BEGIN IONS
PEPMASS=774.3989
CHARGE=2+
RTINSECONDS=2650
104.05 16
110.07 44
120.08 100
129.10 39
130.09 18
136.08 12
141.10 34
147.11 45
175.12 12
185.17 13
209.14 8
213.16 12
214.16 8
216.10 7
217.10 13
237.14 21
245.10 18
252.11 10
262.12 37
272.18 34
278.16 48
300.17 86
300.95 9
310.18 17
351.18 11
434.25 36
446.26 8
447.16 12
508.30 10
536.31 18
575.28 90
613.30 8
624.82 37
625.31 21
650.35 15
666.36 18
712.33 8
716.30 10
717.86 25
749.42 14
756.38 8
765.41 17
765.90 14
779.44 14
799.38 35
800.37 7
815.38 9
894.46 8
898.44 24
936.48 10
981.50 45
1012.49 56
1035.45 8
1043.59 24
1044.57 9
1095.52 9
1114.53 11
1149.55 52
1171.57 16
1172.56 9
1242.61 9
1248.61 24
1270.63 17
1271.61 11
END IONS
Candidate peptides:
1) IWVHNVSYDGVMK	0.99
Chemical formula: C71H106N18O19S
Calculated mass: 1546.7602 Da
Precursor error: +14.9 ppm
Explained intensity: 62%
Backbone bonds with an ion: 10 of 12
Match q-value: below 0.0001
Protein's organism: Carnobacterium divergens
Measured neutral mass: 1546.783 Da
Peak assignments: 147.11 (y1); 278.16 (y2); 434.25 (y4); 799.38 (y7); 898.44 (y8); 1012.49 (y9); 1149.55 (y10); 575.28 (y10(2+)); 1248.61 (y11); 624.82 (y11(2+)); 717.86 (y12(2+)); 300.17 (b2); 536.31 (b4); 650.35 (b5); 749.42 (b6); 1171.57 (b10); 1270.63 (b11); 129.10 (y1-18); 130.09 (y1-17); 981.50 (b8-18); 272.18 (a2); 209.14 (int VH-28); 237.14 (int VH); 252.11 (int HN); 351.18 (int VHN); 104.05 (immonium M); 110.07 (immonium H); 136.08 (immonium Y)

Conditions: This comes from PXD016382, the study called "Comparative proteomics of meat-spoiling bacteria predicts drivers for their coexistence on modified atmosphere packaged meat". Experimental condition: material: bacterial cells; medium: meat simulation medium; time: exponential growth phase. Proteolysis was carried out with trypsin. How were the spectra acquired? On Q Exactive HF-X, using HCD.